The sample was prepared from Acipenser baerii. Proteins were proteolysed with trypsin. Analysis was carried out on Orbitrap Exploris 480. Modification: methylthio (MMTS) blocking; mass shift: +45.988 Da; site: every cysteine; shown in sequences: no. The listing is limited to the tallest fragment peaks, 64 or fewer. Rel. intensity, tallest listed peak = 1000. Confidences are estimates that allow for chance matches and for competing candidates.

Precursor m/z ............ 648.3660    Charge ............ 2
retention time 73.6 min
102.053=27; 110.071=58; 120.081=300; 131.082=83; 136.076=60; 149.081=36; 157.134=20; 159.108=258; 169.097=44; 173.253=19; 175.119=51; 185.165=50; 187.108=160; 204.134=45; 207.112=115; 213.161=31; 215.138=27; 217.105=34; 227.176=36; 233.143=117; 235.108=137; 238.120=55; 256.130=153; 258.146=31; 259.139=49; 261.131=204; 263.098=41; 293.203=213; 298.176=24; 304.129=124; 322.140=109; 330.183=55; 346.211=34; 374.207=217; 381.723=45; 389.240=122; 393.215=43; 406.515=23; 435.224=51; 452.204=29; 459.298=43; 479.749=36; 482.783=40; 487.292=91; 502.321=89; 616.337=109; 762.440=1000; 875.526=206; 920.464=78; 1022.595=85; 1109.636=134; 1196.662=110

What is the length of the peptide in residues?
11 residues in total.

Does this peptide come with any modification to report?
No.

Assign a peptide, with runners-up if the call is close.
VSSFLPYILEK
Conf.: 99%
Competing matches: none close

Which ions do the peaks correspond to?
120.081 (imm F), 136.076 (imm Y), 169.097 (b2-18), 187.108 (b2), 207.112 (int. SF-28), 227.176 (int. IL), 235.108 (int. SF), 256.130 (b3-18), 258.146 (y2-18), 304.129 (int. SSF-18), 322.140 (int. SSF), 374.207 (int. LPY), 381.723 (y6^2), 389.240 (y3), 435.224 (int. SSFL), 487.292 (int. LPYI), 502.321 (y4), 616.337 (int. PYILE), 762.440 (y6), 875.526 (y7), 1022.595 (y8), 1109.636 (y9), 1196.662 (y10)